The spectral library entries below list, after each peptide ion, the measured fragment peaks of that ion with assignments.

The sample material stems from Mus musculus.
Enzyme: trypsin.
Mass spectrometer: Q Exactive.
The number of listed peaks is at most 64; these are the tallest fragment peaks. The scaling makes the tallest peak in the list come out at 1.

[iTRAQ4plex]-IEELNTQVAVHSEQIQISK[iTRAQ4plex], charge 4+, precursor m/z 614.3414
1) 101.071 (int. 0.114) = immonium Q
2) 110.071 (int. 0.250) = immonium H
3) 120.081 (int. 0.045)
4) 136.076 (int. 0.064)
5) 145.109 (int. 0.180) = whole tag
6) 163.119 (int. 0.048)
7) 175.119 (int. 0.075)
8) 197.128 (int. 0.080)
9) 225.098 (int. 0.091) = int HS
10) 230.113 (int. 0.062) = int TQ
11) 230.198 (int. 0.045) = a1
12) 237.134 (int. 0.057) = int VH
13) 242.150 (int. 0.051) = int QI
14) 258.193 (int. 0.095) = b1
15) 291.215 (int. 0.416) = y1
16) 301.193 (int. 0.098) = y4-H2O²⁺
17) 308.172 (int. 0.063) = int AVH
18) 354.141 (int. 0.044) = int HSE
19) 360.236 (int. 0.043) = y2-H2O
20) 378.247 (int. 1.000) = y2
21) 387.236 (int. 0.088) = b2
22) 399.727 (int. 0.038)
23) 407.240 (int. 0.049) = int VAVH
24) 413.725 (int. 0.093)
25) 422.239 (int. 0.080)
26) 422.730 (int. 0.111)
27) 433.249 (int. 0.105)
28) 477.750 (int. 0.059)
29) 482.199 (int. 0.119) = int HSEQ
30) 491.331 (int. 0.599) = y3
31) 501.250 (int. 0.119)
32) 516.279 (int. 0.478) = b3
33) 536.295 (int. 0.071)
34) 598.827 (int. 0.038) = y9-NH3²⁺
35) 601.374 (int. 0.090) = y4-H2O
36) 602.364 (int. 0.295) = y4-NH3
37) 607.337 (int. 0.058) = y9²⁺
38) 619.390 (int. 0.180) = y4
39) 629.363 (int. 0.312) = b4
40) 652.305 (int. 0.070)
41) 689.878 (int. 0.073) = b11²⁺
42) 724.390 (int. 0.051) = b12-H2O²⁺
43) 732.475 (int. 0.042) = y5
44) 733.398 (int. 0.081) = b12²⁺
45) 743.407 (int. 0.292) = b5
46) 751.374 (int. 0.071)
47) 788.908 (int. 0.112) = b13-H2O²⁺
48) 797.914 (int. 0.151) = b13²⁺
49) 806.427 (int. 0.080)
50) 826.440 (int. 0.062) = b6-H2O
51) 844.451 (int. 0.075) = b6
52) 847.947 (int. 0.040)
53) 852.939 (int. 0.046) = b14-H2O²⁺
54) 853.436 (int. 0.056) = b14-NH3²⁺
55) 861.943 (int. 0.233) = b14²⁺
56) 883.503 (int. 0.037)
57) 954.520 (int. 0.059)
58) 972.513 (int. 0.111) = b7
59) 1025.573 (int. 0.038)
60) 1026.579 (int. 0.040)
61) 1071.582 (int. 0.078) = b8
62) 1076.610 (int. 0.073) = y8
63) 1142.617 (int. 0.099) = b9
64) 1241.682 (int. 0.066) = b10
How sure: 0.99

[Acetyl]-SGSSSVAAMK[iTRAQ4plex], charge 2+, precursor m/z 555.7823
1) 102.055 (int. 0.026) = a1
2) 112.039 (int. 0.038)
3) 130.050 (int. 0.051) = b1
4) 145.108 (int. 0.096) = whole tag
5) 157.061 (int. 0.066)
6) 159.113 (int. 0.031) = int SV-CO
7) 169.061 (int. 0.205) = b2-H2O
8) 171.113 (int. 0.028) = int VA
9) 175.119 (int. 0.046)
10) 187.071 (int. 0.030) = b2
11) 187.108 (int. 0.030) = int SV
12) 188.151 (int. 0.065)
13) 196.072 (int. 0.052)
14) 210.087 (int. 0.035)
15) 214.082 (int. 0.049)
16) 226.082 (int. 0.037)
17) 228.098 (int. 0.070)
18) 228.182 (int. 0.055)
19) 238.082 (int. 0.054)
20) 246.108 (int. 0.202) = a3
21) 246.194 (int. 0.026)
22) 256.093 (int. 0.252) = b3-H2O
23) 256.129 (int. 0.047)
24) 258.145 (int. 0.034) = int SVA
25) 260.136 (int. 0.108)
26) 265.093 (int. 0.033)
27) 274.103 (int. 0.428) = b3
28) 283.104 (int. 0.056)
29) 291.215 (int. 0.870) = y1
30) 307.104 (int. 0.036)
31) 315.130 (int. 0.033)
32) 317.158 (int. 0.052)
33) 325.114 (int. 0.179)
34) 343.125 (int. 0.215) = b4-H2O
35) 352.198 (int. 0.044)
36) 361.135 (int. 0.031) = b4
37) 394.136 (int. 0.148)
38) 402.247 (int. 0.173)
39) 412.146 (int. 0.361)
40) 420.258 (int. 0.106)
41) 421.256 (int. 0.030)
42) 422.255 (int. 0.580) = y2
43) 426.246 (int. 0.083)
44) 430.157 (int. 0.165) = b5-H2O
45) 430.242 (int. 0.108)
46) 493.293 (int. 0.564) = y3
47) 511.214 (int. 0.036)
48) 529.225 (int. 0.100) = b6-H2O
49) 537.279 (int. 0.035)
50) 551.299 (int. 0.151)
51) 559.285 (int. 0.160)
52) 563.329 (int. 0.034)
53) 564.330 (int. 1.000) = y4
54) 662.332 (int. 0.060)
55) 663.398 (int. 0.218) = y5
56) 680.342 (int. 0.107)
57) 690.326 (int. 0.039)
58) 750.431 (int. 0.182) = y6
59) 801.443 (int. 0.027)
60) 819.367 (int. 0.037)
61) 837.462 (int. 0.100) = y7
62) 850.447 (int. 0.137)
63) 947.464 (int. 0.027)
64) 965.474 (int. 0.249)
How sure: 0.99

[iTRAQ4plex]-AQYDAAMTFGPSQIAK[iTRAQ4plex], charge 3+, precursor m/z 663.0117
1) 104.053 (int. 0.100) = immonium M
2) 120.081 (int. 0.370) = immonium F
3) 127.087 (int. 0.080) = int GP-CO
4) 136.076 (int. 0.131) = immonium Y
5) 145.109 (int. 0.109) = whole tag
6) 155.082 (int. 0.073) = int GP
7) 157.097 (int. 0.052) = int PS-CO
8) 175.119 (int. 0.073)
9) 185.092 (int. 0.051) = int PS
10) 215.085 (int. 0.084)
11) 216.098 (int. 0.057) = int SQ
12) 216.146 (int. 0.042) = b1
13) 221.128 (int. 0.087) = int TF-CO
14) 242.114 (int. 0.043) = int GPS
15) 249.123 (int. 0.044) = int TF
16) 258.193 (int. 0.035)
17) 286.122 (int. 0.052)
18) 291.215 (int. 0.349) = y1
19) 293.196 (int. 0.044)
20) 295.140 (int. 0.081) = int PSQ-H2O
21) 308.173 (int. 0.064)
22) 313.151 (int. 0.130) = int PSQ
23) 344.205 (int. 0.146) = b2
24) 347.170 (int. 0.035)
25) 352.161 (int. 0.044)
26) 360.249 (int. 0.038)
27) 362.252 (int. 0.708) = y2
28) 370.172 (int. 0.057) = int GPSQ
29) 386.252 (int. 0.055)
30) 394.244 (int. 0.104) = y6²⁺
31) 422.216 (int. 0.130)
32) 451.267 (int. 0.073)
33) 475.337 (int. 0.383) = y3
34) 479.274 (int. 0.071) = a3
35) 498.734 (int. 0.052)
36) 505.326 (int. 0.074)
37) 507.268 (int. 0.124) = b3
38) 507.306 (int. 0.116)
39) 533.321 (int. 0.070)
40) 535.300 (int. 0.111)
41) 549.266 (int. 0.058)
42) 585.385 (int. 0.035) = y4-H2O
43) 586.369 (int. 0.133) = y4-NH3
44) 592.322 (int. 0.425)
45) 603.395 (int. 0.100) = y4
46) 620.293 (int. 0.036)
47) 622.296 (int. 0.628) = b4
48) 635.365 (int. 0.039)
49) 665.337 (int. 0.034) = a5
50) 672.419 (int. 0.036) = y5-H2O
51) 690.427 (int. 0.190) = y5
52) 692.335 (int. 0.036)
53) 693.334 (int. 0.772) = b5
54) 736.376 (int. 0.047) = a6
55) 762.366 (int. 0.048)
56) 764.370 (int. 1.000) = b6
57) 787.480 (int. 0.327) = y6
58) 844.502 (int. 0.301) = y7
59) 895.410 (int. 0.169) = b7
60) 978.449 (int. 0.243) = b8-H2O
61) 991.571 (int. 0.076) = y8
62) 996.459 (int. 0.067) = b8
63) 1067.536 (int. 0.039)
64) 1092.624 (int. 0.038) = y9
How sure: 0.99

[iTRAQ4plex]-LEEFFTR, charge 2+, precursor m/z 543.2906
1) 110.071 (int. 0.101)
2) 112.087 (int. 0.041) = immonium R-NH3
3) 120.081 (int. 0.348) = immonium F
4) 136.076 (int. 0.100)
5) 145.108 (int. 0.301) = whole tag
6) 158.092 (int. 0.118) = y1-NH3
7) 167.081 (int. 0.041)
8) 175.119 (int. 0.456) = y1
9) 184.108 (int. 0.045)
10) 189.123 (int. 0.035)
11) 207.113 (int. 0.062)
12) 212.103 (int. 0.249)
13) 221.128 (int. 0.041)
14) 230.198 (int. 0.088) = a1
15) 243.134 (int. 0.051)
16) 249.123 (int. 0.055)
17) 258.193 (int. 0.126) = b1
18) 259.093 (int. 0.043)
19) 259.140 (int. 0.134) = y2-NH3
20) 276.166 (int. 0.041) = y2
21) 280.165 (int. 0.094)
22) 291.215 (int. 0.045)
23) 301.199 (int. 0.048)
24) 312.178 (int. 0.034)
25) 325.186 (int. 0.045)
26) 330.190 (int. 0.188)
27) 330.221 (int. 0.034)
28) 361.182 (int. 0.130)
29) 372.176 (int. 0.085)
30) 383.192 (int. 0.044)
31) 387.236 (int. 0.083) = b2
32) 400.219 (int. 0.046)
33) 406.159 (int. 0.039) = int EEF
34) 406.207 (int. 0.087) = y3-NH3
35) 415.279 (int. 0.109)
36) 423.235 (int. 0.048) = y3
37) 430.240 (int. 0.057)
38) 441.270 (int. 0.052)
39) 443.274 (int. 0.425)
40) 444.257 (int. 0.106)
41) 475.246 (int. 0.050)
42) 476.210 (int. 0.108)
43) 487.309 (int. 0.089)
44) 515.331 (int. 0.057)
45) 516.279 (int. 0.245) = b3
46) 528.363 (int. 0.089)
47) 534.287 (int. 0.037) = precursor-H2O²⁺
48) 554.353 (int. 0.061)
49) 556.358 (int. 0.545)
50) 570.303 (int. 0.251) = y4
51) 588.332 (int. 0.035)
52) 623.279 (int. 0.050)
53) 635.353 (int. 0.077) = a4
54) 659.399 (int. 0.039)
55) 663.347 (int. 0.239) = b4
56) 663.898 (int. 0.038)
57) 687.399 (int. 0.203)
58) 699.347 (int. 0.226) = y5
59) 710.309 (int. 0.058)
60) 713.467 (int. 0.046)
61) 810.389 (int. 0.051)
62) 828.389 (int. 0.506) = y6
63) 923.462 (int. 0.040)
64) 941.473 (int. 1.000)
How sure: 0.99